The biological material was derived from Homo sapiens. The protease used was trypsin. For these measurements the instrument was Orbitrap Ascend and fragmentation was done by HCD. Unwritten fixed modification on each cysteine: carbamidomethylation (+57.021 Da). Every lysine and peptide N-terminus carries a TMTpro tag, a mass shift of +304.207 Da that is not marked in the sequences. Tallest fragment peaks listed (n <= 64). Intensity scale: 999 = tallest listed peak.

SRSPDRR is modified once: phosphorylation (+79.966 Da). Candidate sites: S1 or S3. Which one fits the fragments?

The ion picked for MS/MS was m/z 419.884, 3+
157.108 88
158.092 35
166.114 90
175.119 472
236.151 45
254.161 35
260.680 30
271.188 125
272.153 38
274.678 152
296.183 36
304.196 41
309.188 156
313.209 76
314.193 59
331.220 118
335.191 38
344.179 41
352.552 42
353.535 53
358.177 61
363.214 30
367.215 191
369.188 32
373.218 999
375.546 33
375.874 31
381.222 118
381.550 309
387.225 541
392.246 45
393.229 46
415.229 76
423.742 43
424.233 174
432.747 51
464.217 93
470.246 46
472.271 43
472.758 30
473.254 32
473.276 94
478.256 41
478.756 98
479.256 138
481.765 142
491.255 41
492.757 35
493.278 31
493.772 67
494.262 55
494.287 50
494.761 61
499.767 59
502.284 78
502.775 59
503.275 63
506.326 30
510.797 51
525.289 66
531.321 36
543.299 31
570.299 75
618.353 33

When tested against b2^2+ at 274.678 and b1 at 392.246, the placement at S3 holds and the placement at S1 does not. Site: S3. Peptide: SRS(ph)PDRR.

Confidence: confident
Peak identities: [(175.119, "y1"), (331.220, "y2"), (166.114, "y2^2+"), (543.299, "y4"), (272.153, "y4^2+"), (392.246, "b1"), (274.678, "b2^2+"), (358.177, "b3^2+"), (464.217, "b5^2+"), (157.108, "y1-H2O"), (158.092, "y1-NH3"), (313.209, "y2-H2O"), (314.193, "y2-NH3"), (525.289, "y4-H2O"), (531.321, "b2-NH3"), (309.188, "b3-H3PO4^2+"), (415.229, "b5-H3PO4^2+"), (493.278, "b6-H3PO4^2+"), (387.225, "precursor-H3PO4^3+"), (369.188, "internal PDR")]